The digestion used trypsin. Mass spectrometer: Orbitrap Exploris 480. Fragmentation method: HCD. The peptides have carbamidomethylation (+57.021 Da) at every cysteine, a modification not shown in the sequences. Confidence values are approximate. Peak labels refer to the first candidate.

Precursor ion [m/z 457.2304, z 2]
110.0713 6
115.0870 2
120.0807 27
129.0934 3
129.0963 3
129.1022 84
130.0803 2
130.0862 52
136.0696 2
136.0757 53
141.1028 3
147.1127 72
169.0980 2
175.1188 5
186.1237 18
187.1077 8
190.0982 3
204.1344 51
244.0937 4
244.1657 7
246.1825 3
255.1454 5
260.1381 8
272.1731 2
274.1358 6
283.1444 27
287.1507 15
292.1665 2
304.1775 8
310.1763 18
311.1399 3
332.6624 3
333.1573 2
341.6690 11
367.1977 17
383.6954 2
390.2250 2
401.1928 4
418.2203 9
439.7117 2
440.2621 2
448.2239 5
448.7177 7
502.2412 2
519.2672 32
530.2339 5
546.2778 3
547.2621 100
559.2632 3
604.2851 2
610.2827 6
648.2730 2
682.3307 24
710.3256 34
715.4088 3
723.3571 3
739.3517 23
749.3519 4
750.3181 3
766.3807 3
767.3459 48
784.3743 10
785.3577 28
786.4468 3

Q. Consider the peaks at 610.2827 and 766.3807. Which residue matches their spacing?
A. Subtraction gives 156.0980, which matches the residue mass of arginine (R) (156.1011).

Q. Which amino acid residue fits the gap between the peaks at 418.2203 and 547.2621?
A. With a residue mass of 129.0426, glutamate (E) matches the gap of 129.0418.

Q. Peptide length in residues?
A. 7 amino acid residues.

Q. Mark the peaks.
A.
547.2621  b4
129.1022  y1-H2O
147.1127  y1
136.0757  Imm-Y
130.0862  y1-NH3
204.1344  y2
767.3459  b6
710.3256  b5
519.2672  a4
120.0807  Imm-F
682.3307  a5
739.3517  a6
186.1237  y2-H2O
367.1977  y3
287.1507  b2-NH3
418.2203  b3
304.1775  b2
187.1077  y2-NH3
448.7177  p-NH3²⁺
610.2827  y5
274.1358  b4²⁺
530.2339  b4-NH3
448.2239  p-H2O²⁺
244.0937  internal NE
749.3519  y6-NH3
401.1928  b3-NH3
750.3181  b6-NH3
766.3807  y6
390.2250  a3
383.6954  y6²⁺

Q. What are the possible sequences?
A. FRNEYGK, secure

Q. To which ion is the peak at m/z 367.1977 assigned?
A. That peak, m/z 367.1977, is y3: the last 3 residues (YGK), charge 1+.

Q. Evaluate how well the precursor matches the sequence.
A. Calculated m/z: 457.2300; error: +1.0 ppm.

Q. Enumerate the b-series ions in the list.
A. b2, b3, b4, b5 and b6.